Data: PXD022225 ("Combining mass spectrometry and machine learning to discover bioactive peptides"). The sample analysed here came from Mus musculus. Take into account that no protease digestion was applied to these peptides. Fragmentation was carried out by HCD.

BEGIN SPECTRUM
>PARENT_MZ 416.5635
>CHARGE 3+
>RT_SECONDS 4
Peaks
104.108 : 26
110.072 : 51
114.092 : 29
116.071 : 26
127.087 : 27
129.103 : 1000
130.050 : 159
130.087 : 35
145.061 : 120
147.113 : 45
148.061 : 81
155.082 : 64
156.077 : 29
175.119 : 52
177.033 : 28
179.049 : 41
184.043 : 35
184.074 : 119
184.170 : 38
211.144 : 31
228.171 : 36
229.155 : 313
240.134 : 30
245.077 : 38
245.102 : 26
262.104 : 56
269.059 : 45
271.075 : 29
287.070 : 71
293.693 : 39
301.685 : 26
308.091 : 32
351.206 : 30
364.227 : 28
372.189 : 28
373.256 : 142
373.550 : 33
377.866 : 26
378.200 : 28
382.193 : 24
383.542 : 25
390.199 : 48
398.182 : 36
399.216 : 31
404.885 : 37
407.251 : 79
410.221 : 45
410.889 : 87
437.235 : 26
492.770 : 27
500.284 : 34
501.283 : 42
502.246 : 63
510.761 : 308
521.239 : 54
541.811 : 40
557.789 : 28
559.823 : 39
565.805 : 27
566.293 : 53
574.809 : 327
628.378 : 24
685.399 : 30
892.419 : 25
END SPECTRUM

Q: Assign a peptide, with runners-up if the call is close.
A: VKKENKMKNE [0.99]

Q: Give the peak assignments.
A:
574.809,y9++
510.761,y8++
130.050,y1-H2O+
410.889,precursor-NH3+++
148.061,y1+
502.246,y8-NH3++
262.104,y2+
521.239,y4+
566.293,y9-NH3++
390.199,y3+
541.811,b9-H2O++
245.077,y2-NH3+
228.171,b2+
500.284,int. KKEN
211.144,b2-NH3+
364.227,b6++
372.189,y3-H2O+
565.805,y9-H2O++
383.542,y9+++
892.419,y7+
382.193,y6++